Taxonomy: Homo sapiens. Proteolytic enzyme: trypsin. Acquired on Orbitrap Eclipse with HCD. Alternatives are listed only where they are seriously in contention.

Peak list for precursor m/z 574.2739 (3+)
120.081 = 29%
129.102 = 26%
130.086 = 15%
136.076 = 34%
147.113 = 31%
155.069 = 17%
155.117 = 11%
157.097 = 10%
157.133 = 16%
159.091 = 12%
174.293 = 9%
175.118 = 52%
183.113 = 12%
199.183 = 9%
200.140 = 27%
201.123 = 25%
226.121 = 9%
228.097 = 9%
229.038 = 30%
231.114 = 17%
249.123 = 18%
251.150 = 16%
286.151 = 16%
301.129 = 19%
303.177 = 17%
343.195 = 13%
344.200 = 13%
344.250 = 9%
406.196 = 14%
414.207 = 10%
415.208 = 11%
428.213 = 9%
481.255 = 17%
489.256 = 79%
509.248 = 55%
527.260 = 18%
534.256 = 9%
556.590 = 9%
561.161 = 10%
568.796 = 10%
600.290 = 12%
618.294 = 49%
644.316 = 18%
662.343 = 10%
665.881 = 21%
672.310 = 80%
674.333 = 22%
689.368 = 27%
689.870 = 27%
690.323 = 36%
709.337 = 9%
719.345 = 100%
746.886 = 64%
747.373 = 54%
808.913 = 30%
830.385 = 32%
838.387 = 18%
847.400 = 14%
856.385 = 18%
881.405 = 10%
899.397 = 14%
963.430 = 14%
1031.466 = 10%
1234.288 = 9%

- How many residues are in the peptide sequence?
  Length: 13 residues.

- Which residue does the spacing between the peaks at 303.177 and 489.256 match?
  Gap: 186.079 | Match: tryptophan (W) | Residue mass: 186.079

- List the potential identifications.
  1. EFLHYPSQTEWQR (0.99)

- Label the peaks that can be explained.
  imm. F at 120.081 | imm. Y at 136.076 | imm. W at 159.091 | y1 at 175.118 | a2 at 249.123 | LH internal at 251.150 | y2-NH3 at 286.151 | HY internal at 301.129 | y2 at 303.177 | y3 at 489.256 | b4-H2O at 509.248 | b4 at 527.260 | y4-H2O at 600.290 | y4 at 618.294 | b5-H2O at 672.310 | b5 at 690.323 | y5 at 719.345 | y6 at 847.400

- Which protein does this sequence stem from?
  Dedicator of cytokinesis protein 3 (DOCK3, Q8IZD9), residues 1277 to 1289.